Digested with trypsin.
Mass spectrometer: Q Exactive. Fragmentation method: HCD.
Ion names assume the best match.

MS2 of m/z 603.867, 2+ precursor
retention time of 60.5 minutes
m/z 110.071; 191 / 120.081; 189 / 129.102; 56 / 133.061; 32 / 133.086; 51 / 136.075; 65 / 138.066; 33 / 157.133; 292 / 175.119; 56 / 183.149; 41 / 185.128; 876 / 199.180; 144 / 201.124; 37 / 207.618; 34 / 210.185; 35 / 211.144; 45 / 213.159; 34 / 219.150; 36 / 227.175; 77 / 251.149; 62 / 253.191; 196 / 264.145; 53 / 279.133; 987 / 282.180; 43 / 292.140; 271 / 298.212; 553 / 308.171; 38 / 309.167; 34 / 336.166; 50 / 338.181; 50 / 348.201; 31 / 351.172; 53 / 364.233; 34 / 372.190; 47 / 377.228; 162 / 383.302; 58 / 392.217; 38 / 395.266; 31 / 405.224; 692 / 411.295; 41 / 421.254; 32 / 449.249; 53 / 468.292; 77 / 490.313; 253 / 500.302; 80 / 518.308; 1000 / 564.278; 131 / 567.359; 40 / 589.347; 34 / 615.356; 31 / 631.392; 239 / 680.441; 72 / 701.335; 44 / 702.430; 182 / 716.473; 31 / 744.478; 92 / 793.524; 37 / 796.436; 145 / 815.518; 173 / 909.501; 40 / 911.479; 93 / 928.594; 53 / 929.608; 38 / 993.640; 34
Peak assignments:
m/z 279.13: y2 +PY
m/z 392.22: y3 +L
m/z 796.44: y7
m/z 185.13: b2 +LA
m/z 298.21: b3 +L
m/z 411.30: b4 +L
m/z 702.43: b7 +PGH
m/z 815.52: b8 +L
m/z 928.59: b9 +L
m/z 157.13: a2
m/z 383.30: a4
m/z 183.15: int(LP-CO)
m/z 199.18: int(LL-CO)
m/z 211.14: int(LP)
m/z 227.18: int(LL)
m/z 251.15: int(HL)
m/z 292.14: int(PGH)
m/z 308.17: int(GHL)
m/z 364.23: int(HLL)
m/z 395.27: int(ALLP)
m/z 405.22: int(LPGH)
m/z 421.25: int(GHLL)
m/z 518.31: int(PGHLL)
m/z 615.36: int(PGHLLP)
m/z 110.07: immonium H
m/z 136.08: immonium Y
Putative peptide: LALLPGHLLPY (about even); alternatively IALLPGHLLPY (about even)
Observed mass: 1205.719 Da